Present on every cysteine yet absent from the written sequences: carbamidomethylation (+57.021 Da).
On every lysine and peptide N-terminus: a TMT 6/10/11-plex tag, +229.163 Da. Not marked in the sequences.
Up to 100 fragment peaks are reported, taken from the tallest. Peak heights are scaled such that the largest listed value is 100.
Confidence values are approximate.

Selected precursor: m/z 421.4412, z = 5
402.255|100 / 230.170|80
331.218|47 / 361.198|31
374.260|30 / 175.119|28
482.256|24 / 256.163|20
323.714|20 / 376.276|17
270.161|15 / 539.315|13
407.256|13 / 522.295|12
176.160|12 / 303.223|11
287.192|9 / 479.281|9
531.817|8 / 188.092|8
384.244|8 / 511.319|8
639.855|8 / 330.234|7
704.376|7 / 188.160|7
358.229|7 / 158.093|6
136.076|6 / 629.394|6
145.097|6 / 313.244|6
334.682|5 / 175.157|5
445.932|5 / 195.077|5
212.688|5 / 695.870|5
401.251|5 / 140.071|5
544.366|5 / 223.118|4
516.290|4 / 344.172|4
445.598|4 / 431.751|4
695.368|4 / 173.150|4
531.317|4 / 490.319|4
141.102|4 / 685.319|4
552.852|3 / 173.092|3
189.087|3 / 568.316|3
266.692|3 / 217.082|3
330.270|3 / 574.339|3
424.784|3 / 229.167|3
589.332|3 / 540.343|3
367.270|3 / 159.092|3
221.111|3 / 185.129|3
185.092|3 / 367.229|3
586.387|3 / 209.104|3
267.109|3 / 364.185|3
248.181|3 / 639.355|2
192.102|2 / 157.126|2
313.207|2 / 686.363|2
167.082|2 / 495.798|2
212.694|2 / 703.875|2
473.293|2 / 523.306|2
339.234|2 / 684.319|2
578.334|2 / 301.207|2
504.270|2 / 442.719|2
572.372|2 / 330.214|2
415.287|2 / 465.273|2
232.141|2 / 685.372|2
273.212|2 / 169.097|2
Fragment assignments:
m/z 175.119: y1 +R
m/z 266.692: y2^2 +K
m/z 323.714: y4^2 +GG
m/z 431.751: y6^2 +SE
m/z 407.256: y7^3 +K
m/z 445.598: y8^3 +D
m/z 479.281: y9^3 +T
m/z 522.295: y10^3 +E
m/z 331.218: b1 +T
m/z 402.255: b2 +A
m/z 539.315: b3 +H
m/z 270.161: b3^2
m/z 334.682: b4^2 +E
m/z 442.719: b6^2 +TD
m/z 158.093: y1-NH3
m/z 572.372: y3-NH3
m/z 629.394: y4-NH3
m/z 384.244: b2-H2O
m/z 303.223: a1
m/z 374.260: a2
m/z 511.319: a3
m/z 189.087: internal TD-CO
m/z 209.104: internal AH
m/z 217.082: internal TD
m/z 267.109: internal HE
m/z 415.287: internal GK
m/z 473.293: internal DK
m/z 574.339: internal TDK
m/z 230.170: whole tag
m/z 445.932: y8^3 isotope
Top hit: TAHETDKSEGGKR (firm)
Modified residues: only the fixed ones | Monoisotopic mass: 2102.1689 Da | Matched intensity: 56% | Backbone bonds with an ion: 10 of 12 | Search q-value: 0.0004 | Protein: Chromobox protein homolog 1 (Cbx1, P83917) | Protein's organism: Mus musculus | Stretches of unproven order: S8-E9

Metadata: This one is from Mus musculus. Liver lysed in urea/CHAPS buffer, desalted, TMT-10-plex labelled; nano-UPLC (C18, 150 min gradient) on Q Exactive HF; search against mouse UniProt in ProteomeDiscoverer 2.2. Sample conditions: material: liver. Proteins were subjected to digestion with trypsin. The mass spectrometer was Q Exactive HF.